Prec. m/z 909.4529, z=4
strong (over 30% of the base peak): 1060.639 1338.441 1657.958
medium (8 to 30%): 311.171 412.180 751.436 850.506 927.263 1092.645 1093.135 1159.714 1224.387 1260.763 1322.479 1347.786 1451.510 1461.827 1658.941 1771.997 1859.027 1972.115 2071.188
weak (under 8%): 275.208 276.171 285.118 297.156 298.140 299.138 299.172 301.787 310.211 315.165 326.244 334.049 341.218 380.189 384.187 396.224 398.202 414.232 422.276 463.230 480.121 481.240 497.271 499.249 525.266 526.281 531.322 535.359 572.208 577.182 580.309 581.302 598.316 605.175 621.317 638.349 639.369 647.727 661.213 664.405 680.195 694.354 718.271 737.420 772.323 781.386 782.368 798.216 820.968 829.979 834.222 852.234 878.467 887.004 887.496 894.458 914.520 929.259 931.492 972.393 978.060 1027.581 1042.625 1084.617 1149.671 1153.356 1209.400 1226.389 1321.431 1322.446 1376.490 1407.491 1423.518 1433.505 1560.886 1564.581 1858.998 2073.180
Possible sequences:
1. AC(gsh)AESC(cam)PEANILVISNPVNSTVPIVSEIFKK (confidence 90%)
Modifications: glutathionylation on C2 and carbamidomethylation on C6 | Formula: C156H256N40O53S3 | Source protein: Malate dehydrogenase (SMACR_08400, A0A8S8ZBS2) | Species: Sordaria macrospora | Observed mass: 3633.782 Da | Order not shown by the fragments: A1-C2, A3-E4, S5-C6, P7-E8, P23-I24
Peaks accounted for: y2 275.208 | internal-FK 276.171 | internal-ISN-H2O 297.156 | internal-PEA 298.140 | internal-ANI 299.172 | internal-VPI 310.211 | internal-NPV 311.171 | internal-ISN 315.165 | internal-ILV 326.244 | internal-NIL 341.218 | internal-SNPV 398.202 | internal-PEAN 412.180 | internal-VISN 414.232 | y3 422.276 | b2 480.121 | internal-PVNST 499.249 | internal-PEANI 525.266 | y4 535.359 | internal-PVNSTV 598.316 | internal-PEANIL 638.349 | internal-PIVSEI 639.369 | y5 664.405 | b4 680.195 | y6 751.436 | y15-NH3(2+) 820.968 | y7 850.506 | b6 927.263 | y18-NH3(2+) 978.060 | y19-NH3(2+) 1027.581 | y9-H2O 1042.625 | y9 1060.639 | y20(2+) 1092.645 | b8 1153.356 | y10 1159.714 | b9 1224.387 | y11 1260.763 | b10-NH3 1321.431 | b10 1338.441 | y12 1347.786 | a11 1423.518 | b11-H2O 1433.505 | b11 1451.510 | y13 1461.827 | y14 1560.886 | y15 1657.958 | y16 1771.997 | y17 1859.027 | y18 1972.115 | y19 2071.188

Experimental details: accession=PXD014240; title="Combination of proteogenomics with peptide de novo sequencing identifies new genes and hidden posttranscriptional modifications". Species sampled: Sordaria macrospora. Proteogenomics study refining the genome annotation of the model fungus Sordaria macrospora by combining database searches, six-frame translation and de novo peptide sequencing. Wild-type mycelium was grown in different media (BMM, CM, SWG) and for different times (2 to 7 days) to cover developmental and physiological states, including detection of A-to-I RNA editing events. Recorded for this sample: strain: R19027 (wild type); genotype: wild type; genome: PRJNA391581; material: mycelium; time: 7 days; medium: BMM liquid medium; method: trypsin digestion, pH 8. Proteolysis: trypsin.